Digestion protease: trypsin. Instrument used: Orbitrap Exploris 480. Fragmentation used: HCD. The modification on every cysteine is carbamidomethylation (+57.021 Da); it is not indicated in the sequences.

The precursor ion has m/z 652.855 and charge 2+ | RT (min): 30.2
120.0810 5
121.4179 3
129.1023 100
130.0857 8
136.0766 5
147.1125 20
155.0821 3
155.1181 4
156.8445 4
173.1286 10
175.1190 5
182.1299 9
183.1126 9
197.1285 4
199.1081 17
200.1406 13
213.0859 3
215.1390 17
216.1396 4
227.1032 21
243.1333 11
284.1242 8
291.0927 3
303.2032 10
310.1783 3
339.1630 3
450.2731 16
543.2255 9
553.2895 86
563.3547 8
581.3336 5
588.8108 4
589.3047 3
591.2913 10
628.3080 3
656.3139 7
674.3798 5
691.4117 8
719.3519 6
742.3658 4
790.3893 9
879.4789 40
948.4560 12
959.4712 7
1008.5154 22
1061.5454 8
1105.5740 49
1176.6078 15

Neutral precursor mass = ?
M = (m/z − 1.00728) × 2 = 1303.695 Da.

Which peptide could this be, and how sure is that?
KAPEGMQIFGVK
Certainty: 0.99

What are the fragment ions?
129.1023 is y1-H2O; 553.2895 is y10 2+; 1105.5740 is y10; 879.4789 is y8; 1008.5154 is y9; 227.1032 is internal PE; 147.1125 is y1; 199.1081 is internal PE-CO; 450.2731 is y4; 1176.6078 is y11; 200.1406 is b2; 303.2032 is y3; 183.1126 is b2-NH3; 182.1299 is b2-H2O; 543.2255 is internal PEGMQ; 563.3547 is y5; 691.4117 is y6; 284.1242 is internal PEG; 130.0857 is y1-NH3; 120.0810 is immonium F; 674.3798 is y6-NH3; 588.8108 is y11 2+; 742.3658 is b7

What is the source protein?
DNA repair protein RadA (radA, P24554, Escherichia coli), residues 437 to 448.

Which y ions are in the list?
y1, y3, y4, y5, y6, y8, y9, y10 and y11.

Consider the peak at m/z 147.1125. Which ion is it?
The signal at m/z 147.1125 corresponds to y1, namely the last residue (K), charge 1+.

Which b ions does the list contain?
b2 and b7.